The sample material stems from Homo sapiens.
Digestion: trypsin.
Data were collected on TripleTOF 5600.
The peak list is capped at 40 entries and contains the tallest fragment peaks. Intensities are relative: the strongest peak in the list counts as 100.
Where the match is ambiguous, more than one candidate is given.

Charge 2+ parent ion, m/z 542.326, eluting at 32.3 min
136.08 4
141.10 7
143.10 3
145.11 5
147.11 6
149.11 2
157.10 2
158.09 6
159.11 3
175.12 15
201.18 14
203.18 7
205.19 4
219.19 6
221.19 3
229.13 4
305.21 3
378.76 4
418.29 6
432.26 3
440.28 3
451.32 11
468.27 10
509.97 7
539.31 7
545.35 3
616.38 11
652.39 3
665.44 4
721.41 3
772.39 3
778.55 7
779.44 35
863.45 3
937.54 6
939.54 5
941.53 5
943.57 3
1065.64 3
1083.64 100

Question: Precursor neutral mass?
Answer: Neutral mass = 2 × (m/z − 1.00728) = 1082.637 Da.

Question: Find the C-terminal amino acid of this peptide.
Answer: Arginine, written R.

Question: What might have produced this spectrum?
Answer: [iTRAQ8plex]-YAISVAR
Assignment confidence: 95%

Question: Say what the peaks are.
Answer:
* 175.12 = y1
* 432.26 = y4
* 545.35 = y5
* 616.38 = y6
* 468.27 = b1
* 539.31 = b2
* 652.39 = b3
* 158.09 = y1-NH3
* 229.13 = y2-NH3
* 721.41 = b4-H2O
* 440.28 = a1
* 136.08 = imm. Y
* 305.21 = cleaved tag

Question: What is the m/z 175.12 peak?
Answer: Peak m/z 175.12 -> y1: the last residue (R), charge 1+.

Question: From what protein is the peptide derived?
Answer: Plastin-1 (PLS1, Q14651), residues 586 to 592.

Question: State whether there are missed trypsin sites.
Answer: No site was missed.